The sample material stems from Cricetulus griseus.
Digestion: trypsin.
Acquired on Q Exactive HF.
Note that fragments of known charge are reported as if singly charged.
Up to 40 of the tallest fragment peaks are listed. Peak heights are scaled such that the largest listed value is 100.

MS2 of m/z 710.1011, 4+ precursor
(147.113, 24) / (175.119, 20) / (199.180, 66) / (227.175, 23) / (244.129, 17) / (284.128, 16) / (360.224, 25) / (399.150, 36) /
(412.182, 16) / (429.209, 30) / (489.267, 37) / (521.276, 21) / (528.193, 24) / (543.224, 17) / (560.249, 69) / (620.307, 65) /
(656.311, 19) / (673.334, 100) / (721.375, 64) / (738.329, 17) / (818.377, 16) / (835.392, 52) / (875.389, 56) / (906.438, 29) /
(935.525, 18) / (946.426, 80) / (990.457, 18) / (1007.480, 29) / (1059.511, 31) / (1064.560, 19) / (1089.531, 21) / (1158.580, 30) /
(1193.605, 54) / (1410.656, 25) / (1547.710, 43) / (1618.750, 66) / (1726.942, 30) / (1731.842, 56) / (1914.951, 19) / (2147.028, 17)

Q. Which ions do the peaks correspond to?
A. y(1) +K (147.113), y(3) +NV (360.224), y(4) +E (489.267), y(5) +M (620.307), y(7) +NT (835.392), y(8) +A (906.438), y(9) +T (1007.480), b(2) +KD (244.129), b(4) +GQ (429.209), b(5) +M (560.249), b(6) +L (673.334), b(13) (1410.656), b(14) +H (1547.710), b(15) +A (1618.750), b(16) +L (1731.842), y(7)-NH3 (818.377), y(9)-NH3 (990.457), y(10)-NH3 (1089.531), y(20)-H2O (2147.028), b(4)-NH3 (412.182), b(5)-NH3 (543.224), b(6)-NH3 (656.311), int. PGED (399.150), int. PGEDE (528.193)

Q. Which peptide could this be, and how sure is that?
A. KDGQMLPGEDEPLHALVTANTMENVK
ID confidence: 0.99
Competing matches: nothing close

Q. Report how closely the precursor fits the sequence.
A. Theoretical m/z 710.1007; mass error +0.6 ppm.